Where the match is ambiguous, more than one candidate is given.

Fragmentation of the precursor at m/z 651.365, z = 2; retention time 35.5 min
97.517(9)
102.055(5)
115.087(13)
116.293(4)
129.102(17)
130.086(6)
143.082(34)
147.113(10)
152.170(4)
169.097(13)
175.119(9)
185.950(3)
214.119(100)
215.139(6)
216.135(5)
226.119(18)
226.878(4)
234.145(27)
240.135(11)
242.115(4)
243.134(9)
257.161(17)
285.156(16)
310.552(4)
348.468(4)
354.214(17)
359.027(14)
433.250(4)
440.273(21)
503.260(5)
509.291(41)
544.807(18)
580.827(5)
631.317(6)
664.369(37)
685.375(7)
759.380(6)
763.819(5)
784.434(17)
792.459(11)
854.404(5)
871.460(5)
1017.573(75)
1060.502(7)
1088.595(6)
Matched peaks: 147.11 (y(1) +K) | 234.15 (y(2) +S) | 664.37 (y(6)) | 792.46 (y(7) +K) | 1017.57 (y(9) +PQ) | 509.29 (y(9)++) | 544.81 (y(10)++ +A) | 143.08 (b(2) +AA) | 214.12 (b(3) +A) | 285.16 (b(4) +A) | 129.10 (y(1)-H2O) | 130.09 (y(1)-NH3) | 216.14 (y(2)-H2O) | 115.09 (a(2)) | 257.16 (a(4)) | 169.10 (internal-AP) | 226.12 (internal-PQ) | 240.14 (internal-AAP) | 354.21 (internal-PQK)
Leading candidate: AAAAPQKPAYVSK
Confidence: almost certain
Intensity explained: 73% | Bond coverage: 7 of 12 | Order not shown by the fragments: P5-Q6, P8-V11

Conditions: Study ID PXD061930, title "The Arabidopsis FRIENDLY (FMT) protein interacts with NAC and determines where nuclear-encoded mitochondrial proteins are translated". The analysed material came from Arabidopsis thaliana. The sample: material: seedlings; time: 8 days growth, 6 h biotin labelling; medium: liquid medium; extract: streptavidin-purified biotinylated proteins, on-bead trypsin digest. Proteins were proteolysed with trypsin. Spectra from Q Exactive Plus.